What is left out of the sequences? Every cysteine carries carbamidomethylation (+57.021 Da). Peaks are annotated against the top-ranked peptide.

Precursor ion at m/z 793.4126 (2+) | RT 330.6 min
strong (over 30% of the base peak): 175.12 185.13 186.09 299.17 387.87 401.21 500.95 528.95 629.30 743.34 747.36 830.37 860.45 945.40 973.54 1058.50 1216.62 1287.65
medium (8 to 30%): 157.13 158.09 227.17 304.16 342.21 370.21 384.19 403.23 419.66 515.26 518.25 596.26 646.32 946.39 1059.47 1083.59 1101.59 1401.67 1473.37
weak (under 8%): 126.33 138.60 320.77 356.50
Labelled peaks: 175.12 (y1); 304.16 (y2); 403.23 (y3); 518.25 (y4); 646.32 (y5); 747.36 (y6); 860.45 (y7); 973.54 (y8); 1101.59 (y9); 1216.62 (y10); 1287.65 (y11); 185.13 (b2); 299.17 (b3); 370.21 (b4); 158.09 (y1-NH3); 596.26 (b6-NH3); 157.13 (a2); 342.21 (a4); 186.09 (int(AN)); 227.17 (int(LL))
Ranking:
1. IANADQLLTQDVER 0.99
PTMs: none; Formula: C66H112N20O25; Theoretical neutral mass: 1584.8107 Da; Error: -0.1 ppm; Bond coverage: 12 of 13; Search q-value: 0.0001

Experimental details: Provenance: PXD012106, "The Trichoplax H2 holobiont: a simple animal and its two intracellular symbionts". Species sampled: Trichoplax sp. H2. Experimental condition: material: whole animals. The peptides result from digestion with trypsin. The spectra come from Q Exactive, and fragmentation was by HCD.